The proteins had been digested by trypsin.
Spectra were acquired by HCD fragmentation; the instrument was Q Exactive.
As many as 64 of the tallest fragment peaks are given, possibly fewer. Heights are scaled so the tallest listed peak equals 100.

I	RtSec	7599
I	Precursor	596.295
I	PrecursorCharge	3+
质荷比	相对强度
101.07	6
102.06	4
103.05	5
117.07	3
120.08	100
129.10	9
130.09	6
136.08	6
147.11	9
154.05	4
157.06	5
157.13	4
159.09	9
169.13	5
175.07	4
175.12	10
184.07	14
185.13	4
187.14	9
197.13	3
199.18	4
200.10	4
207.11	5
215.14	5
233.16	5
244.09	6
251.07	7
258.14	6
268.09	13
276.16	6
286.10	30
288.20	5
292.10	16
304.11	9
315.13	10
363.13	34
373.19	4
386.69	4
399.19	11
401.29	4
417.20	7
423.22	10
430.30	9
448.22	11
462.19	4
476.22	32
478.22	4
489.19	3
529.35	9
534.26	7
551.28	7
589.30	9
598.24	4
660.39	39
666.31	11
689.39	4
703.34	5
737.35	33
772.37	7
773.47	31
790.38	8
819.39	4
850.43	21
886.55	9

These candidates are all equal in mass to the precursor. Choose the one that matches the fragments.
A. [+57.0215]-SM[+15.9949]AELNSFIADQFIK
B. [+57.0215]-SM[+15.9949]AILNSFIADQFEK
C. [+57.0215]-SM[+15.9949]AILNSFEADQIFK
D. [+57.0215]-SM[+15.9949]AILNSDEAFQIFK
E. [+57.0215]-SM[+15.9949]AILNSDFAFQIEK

B, namely [+57.0215]-SM[+15.9949]AILNSFIADQFEK.

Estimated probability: 90%
Peak annotations: imm. F = 120.08, b3 = 363.13, y6 = 737.35, b4 = 476.22, y7 = 850.43, b2 = 292.10, a4 = 448.22, y5 = 666.31, internal ADQ = 315.13, y3 = 423.22, y1-H2O = 129.10, b5 = 589.30, y1 = 147.11, b7 = 790.38, y4 = 551.28, b7-H2O = 772.37, y4-NH3 = 534.26, y2-H2O = 258.14, imm. Q = 101.07, internal DQ = 244.09, y1-NH3 = 130.09, y2 = 276.16, b6 = 703.34, internal AI-CO = 157.13, internal AI = 185.13, internal ADQF = 462.19, imm. E = 102.06, a1 = 117.07